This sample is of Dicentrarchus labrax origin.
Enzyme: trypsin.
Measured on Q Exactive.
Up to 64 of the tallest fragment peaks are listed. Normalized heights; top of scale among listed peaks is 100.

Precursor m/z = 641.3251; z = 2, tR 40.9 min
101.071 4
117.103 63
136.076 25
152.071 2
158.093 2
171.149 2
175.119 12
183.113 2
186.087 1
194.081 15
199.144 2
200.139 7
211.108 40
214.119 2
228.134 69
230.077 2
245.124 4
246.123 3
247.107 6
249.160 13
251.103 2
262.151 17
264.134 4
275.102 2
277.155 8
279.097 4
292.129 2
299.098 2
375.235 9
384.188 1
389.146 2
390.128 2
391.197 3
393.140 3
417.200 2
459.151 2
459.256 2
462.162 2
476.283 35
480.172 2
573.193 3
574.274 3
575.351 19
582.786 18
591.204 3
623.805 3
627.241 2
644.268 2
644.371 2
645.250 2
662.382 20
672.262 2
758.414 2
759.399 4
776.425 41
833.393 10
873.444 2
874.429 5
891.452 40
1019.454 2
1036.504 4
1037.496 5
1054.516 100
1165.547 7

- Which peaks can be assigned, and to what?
  imm Q = 101.07, imm Y = 136.08, y1-NH3+ = 158.09, y1+ = 175.12, a2+ = 200.14, b2-NH3+ = 211.11, b2+ = 228.13, int. DN = 230.08, y2-NH3+ = 245.12, int. YD-CO = 251.10, y2+ = 262.15, int. QY-CO = 264.13, int. YD = 279.10, int. QY = 292.13, y3+ = 375.24, b3+ = 391.20, int. YDN = 393.14, y4-NH3+ = 459.26, y4+ = 476.28, int. YDNS = 480.17, y5+ = 575.35, y10-H2O++ = 582.79, y6-H2O+ = 644.37, y6+ = 662.38, y7-H2O+ = 758.41, y7-NH3+ = 759.40, y7+ = 776.43, y8-H2O+ = 873.44, y8-NH3+ = 874.43, y8+ = 891.45, y9-H2O+ = 1036.50, y9-NH3+ = 1037.50, y9+ = 1054.52, y10-NH3+ = 1165.55

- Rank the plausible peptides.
  VQYDNSVTISR, very strong, 99%